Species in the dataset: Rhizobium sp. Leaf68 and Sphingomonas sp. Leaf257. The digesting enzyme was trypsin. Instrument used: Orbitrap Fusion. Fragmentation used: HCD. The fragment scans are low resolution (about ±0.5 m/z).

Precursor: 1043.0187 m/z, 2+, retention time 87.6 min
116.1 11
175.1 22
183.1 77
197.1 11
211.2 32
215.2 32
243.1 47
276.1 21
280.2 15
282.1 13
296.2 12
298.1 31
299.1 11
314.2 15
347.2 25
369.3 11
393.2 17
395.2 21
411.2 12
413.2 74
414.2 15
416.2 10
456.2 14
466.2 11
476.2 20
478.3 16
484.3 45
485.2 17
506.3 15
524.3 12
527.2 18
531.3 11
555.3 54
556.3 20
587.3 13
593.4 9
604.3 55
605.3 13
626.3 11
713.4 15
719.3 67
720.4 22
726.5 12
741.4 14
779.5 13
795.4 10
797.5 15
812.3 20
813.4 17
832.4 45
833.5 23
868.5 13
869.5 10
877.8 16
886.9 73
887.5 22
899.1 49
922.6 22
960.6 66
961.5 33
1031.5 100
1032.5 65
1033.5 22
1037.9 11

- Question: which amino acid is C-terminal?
  Arginine, R.

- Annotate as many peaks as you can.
  y_1 175.1 | y_2 276.1 | y_3 347.2 | y_4 476.2 | y_5 604.3 | y_6 719.3 | y_7 832.4 | y_8 960.6 | y_9 1031.5 | y_16++ 886.9 | b_2 243.1 | b_3 314.2 | b_4 411.2 | b_5 524.3 | b_7 726.5 | b_8 797.5 | b_9 868.5 | y_5-NH3 587.3 | b_3-H2O 296.2 | b_4-H2O 393.2 | b_5-H2O 506.3 | b_6-H2O 593.4 | b_8-H2O 779.5 | a_2 215.2 | y_5 isotope 605.3 | y_6 isotope 720.4 | y_7 isotope 833.5 | y_8 isotope 961.5 | y_9 isotope 1032.5

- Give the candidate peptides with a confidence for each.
  1. ELAPISDAAWAQIDQEATR (prob. 99%)

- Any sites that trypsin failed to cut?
  None.

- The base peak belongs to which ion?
  The identity of the m/z 1031.5 peak is y_9: the last 9 residues (AQIDQEATR), charge 1+.

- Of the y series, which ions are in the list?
  y1, y2, y3, y4, y5, y6, y7, y8, y9 and y16.

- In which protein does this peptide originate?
  Bacteriocin family protein (HKX05_05130, A0A7Y7QYR0, Sphingomonas sanguinis), residues 7 to 25.